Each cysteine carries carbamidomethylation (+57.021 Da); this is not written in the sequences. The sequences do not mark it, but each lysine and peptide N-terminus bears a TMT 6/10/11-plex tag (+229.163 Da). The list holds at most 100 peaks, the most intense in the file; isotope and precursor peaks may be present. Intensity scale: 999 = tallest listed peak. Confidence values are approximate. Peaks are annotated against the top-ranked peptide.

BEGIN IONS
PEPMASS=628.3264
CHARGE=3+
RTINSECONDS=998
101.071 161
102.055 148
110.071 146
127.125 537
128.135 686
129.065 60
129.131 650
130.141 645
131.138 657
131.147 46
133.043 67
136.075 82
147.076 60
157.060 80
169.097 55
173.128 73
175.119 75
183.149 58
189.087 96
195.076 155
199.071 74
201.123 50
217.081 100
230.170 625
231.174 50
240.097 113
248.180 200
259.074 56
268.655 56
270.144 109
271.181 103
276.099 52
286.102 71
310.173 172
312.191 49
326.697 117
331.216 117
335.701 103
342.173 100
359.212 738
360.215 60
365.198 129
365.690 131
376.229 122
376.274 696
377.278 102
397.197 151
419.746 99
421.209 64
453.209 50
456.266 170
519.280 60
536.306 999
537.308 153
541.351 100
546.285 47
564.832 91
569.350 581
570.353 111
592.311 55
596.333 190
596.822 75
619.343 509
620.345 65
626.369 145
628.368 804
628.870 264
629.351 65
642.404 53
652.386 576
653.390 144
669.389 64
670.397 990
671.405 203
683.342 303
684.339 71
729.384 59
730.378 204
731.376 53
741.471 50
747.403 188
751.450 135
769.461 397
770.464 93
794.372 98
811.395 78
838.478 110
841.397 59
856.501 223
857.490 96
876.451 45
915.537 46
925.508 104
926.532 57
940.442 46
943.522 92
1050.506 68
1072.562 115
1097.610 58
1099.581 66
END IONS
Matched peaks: 376.274 y1 +K, 536.306 y2 +C, 268.655 y2^2, 683.342 y3 +M[Oxidation], 342.173 y3^2, 811.395 y4 +Q, 940.442 y5 +E, 359.212 b1 +E, 456.266 b2 +P, 569.350 b3 +I, 670.397 b4 +T, 769.461 b5 +V, 856.501 b6 +S, 943.522 b7 +S, 1072.562 b8 +E, 519.280 y2-17, 619.343 y3-64, 310.173 y3-64^2, 747.403 y4-64, 794.372 y4-17, 1050.506 y7-64, 652.386 b4-18, 751.450 b5-18, 838.478 b6-18, 925.508 b7-18, 331.216 a1, 541.351 a3, 642.404 a4, 741.471 a5, 915.537 a7, 173.128 internal TV-28, 189.087 internal SE-28, 199.071 internal SE-18, 201.123 internal TV, 217.081 internal SE, 276.099 internal QM[Oxidation], 312.191 internal PIT, 101.071 imm. Q, 102.055 imm. E, 133.043 imm. C(cam), 230.170 intact tag, 127.125 tag reporter, 128.135 tag reporter, 129.131 tag reporter, 130.141 tag reporter, 131.138 tag reporter, 131.147 tag reporter, 231.174 intact tag iso1, 360.215 b1 iso1, 377.278 y1 iso1, 537.308 y2 iso1, 570.353 b3 iso1, 620.345 y3-64 iso1, 653.390 b4-18 iso1, 671.405 b4 iso1, 684.339 y3 iso1, 770.464 b5 iso1
Candidate sequences:
#1 EPITVSSEQM[Oxidation]CK (confidence 99%)
Molecular formula: C73[13C]8H137N17[15N]2O27S2
Theoretical neutral mass: 1881.9582 Da
Mass error: -0.4 ppm
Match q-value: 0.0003
Protein: Carbonic anhydrase 2 (CA2, P07630)
Position in protein: 213-224
Species: Gallus gallus
Measured neutral mass: 1881.957 Da

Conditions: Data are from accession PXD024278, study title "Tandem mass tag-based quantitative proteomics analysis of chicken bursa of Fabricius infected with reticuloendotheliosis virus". Species of origin: Gallus gallus. Recorded for this sample: strain: specific-pathogen-free chicken; material: bursa of Fabricius; fraction: 5. Enzymatic digestion was performed using trypsin. The mass spectrometer used was Q Exactive Plus, with HCD as the fragmentation method.